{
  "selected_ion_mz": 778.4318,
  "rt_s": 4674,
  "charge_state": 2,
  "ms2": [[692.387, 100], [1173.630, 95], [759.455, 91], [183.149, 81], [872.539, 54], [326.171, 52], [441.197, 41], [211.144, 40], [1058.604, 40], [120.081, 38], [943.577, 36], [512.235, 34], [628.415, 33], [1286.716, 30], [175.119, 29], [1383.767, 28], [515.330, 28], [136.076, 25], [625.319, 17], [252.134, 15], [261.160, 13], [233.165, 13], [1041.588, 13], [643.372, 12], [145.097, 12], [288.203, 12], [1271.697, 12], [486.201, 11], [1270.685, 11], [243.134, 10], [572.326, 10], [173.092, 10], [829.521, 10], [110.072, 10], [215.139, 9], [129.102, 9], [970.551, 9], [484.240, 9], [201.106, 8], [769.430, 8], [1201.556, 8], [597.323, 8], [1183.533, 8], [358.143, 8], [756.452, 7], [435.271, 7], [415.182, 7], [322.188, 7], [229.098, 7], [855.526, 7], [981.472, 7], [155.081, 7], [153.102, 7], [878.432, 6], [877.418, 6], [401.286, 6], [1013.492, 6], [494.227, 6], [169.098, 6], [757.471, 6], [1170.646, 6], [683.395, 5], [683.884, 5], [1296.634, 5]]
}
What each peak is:
175.119	y1 +R
288.203	y2 +I
401.286	y3 +L
515.330	y4 +N
628.415	y5 +I
759.455	y6 +M
872.539	y7 +I
943.577	y8 +A
1058.604	y9 +D
1173.630	y10 +D
1286.716	y11 +L
1383.767	y12 +P
692.387	y12++
173.092	b2 +AT
155.081	b2-H2O
252.134	b3-H2O
145.097	a2
769.430	p-H2O++
183.149	PL-CO internal
211.144	PL internal
326.171	PLD internal
415.182	LDDA internal
441.197	PLDD internal
512.235	PLDDA internal
625.319	PLDDAI internal
Call: ATPLDDAIMINLIR
Probability: 0.99
Mods: none; Formula: C68H118N18O21S; Explained intensity: 71%; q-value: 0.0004; From protein: Proteasome inhibitor PI31 subunit (PSYICH_LOCUS11603, A0A9P0D2Y6); Organism: Psylliodes chrysocephalus; Stretches of unproven order: A1-T2

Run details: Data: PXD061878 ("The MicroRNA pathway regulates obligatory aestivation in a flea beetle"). The sample derives from Psylliodes chrysocephalus. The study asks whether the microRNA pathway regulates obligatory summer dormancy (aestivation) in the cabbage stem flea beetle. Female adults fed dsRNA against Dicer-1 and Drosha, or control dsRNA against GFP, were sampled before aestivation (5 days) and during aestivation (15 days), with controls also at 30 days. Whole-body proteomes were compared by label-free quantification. Sample details: material: whole body, adult females (pool of 4). The digest was prepared with trypsin. Which instrument and fragmentation? Q Exactive and HCD.